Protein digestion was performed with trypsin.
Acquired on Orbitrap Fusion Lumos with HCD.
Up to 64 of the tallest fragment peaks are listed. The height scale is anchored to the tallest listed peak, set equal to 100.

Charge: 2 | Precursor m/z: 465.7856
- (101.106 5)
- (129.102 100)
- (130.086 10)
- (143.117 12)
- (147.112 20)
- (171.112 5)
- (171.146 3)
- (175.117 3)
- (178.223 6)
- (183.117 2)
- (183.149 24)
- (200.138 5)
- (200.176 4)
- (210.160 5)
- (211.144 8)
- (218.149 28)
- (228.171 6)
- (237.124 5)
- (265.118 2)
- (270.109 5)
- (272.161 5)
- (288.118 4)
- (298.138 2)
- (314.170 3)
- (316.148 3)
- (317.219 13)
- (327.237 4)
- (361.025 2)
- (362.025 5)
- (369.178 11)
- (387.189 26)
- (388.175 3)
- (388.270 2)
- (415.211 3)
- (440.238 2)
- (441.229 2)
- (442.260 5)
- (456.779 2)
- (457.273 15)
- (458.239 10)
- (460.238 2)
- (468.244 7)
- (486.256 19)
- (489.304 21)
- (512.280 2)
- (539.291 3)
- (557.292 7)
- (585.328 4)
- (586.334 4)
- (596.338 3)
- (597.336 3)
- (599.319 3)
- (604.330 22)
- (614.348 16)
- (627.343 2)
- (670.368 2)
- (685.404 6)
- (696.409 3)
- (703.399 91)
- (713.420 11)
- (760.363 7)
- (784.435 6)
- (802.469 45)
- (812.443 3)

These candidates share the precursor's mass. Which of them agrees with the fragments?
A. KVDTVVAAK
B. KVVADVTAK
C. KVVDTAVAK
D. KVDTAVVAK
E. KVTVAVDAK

C

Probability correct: 99%
Explained peaks: y(1) 147.112, y(2) 218.149, y(3) 317.219, y(5) 489.304, y(6) 604.330, y(7) 703.399, y(8) 802.469, b(2) 228.171, b(3) 327.237, b(4) 442.260, b(5)^2 272.161, b(6) 614.348, b(7) 713.420, y(1)-H2O 129.102, y(1)-NH3 130.086, y(2)-H2O 200.138, b(2)-H2O 210.160, b(2)-NH3 211.144, b(6)-H2O 596.338, a(1) 101.106, a(2) 200.176, precursor-H2O^2 456.779, precursor-NH3^2 457.273, int(AV-CO) 143.117, int(AV) 171.112, int(DTA-H2O) 270.109, int(DTA) 288.118, int(VDT-H2O) 298.138, int(VVD) 314.170, int(VDT) 316.148, int(VDTA) 387.189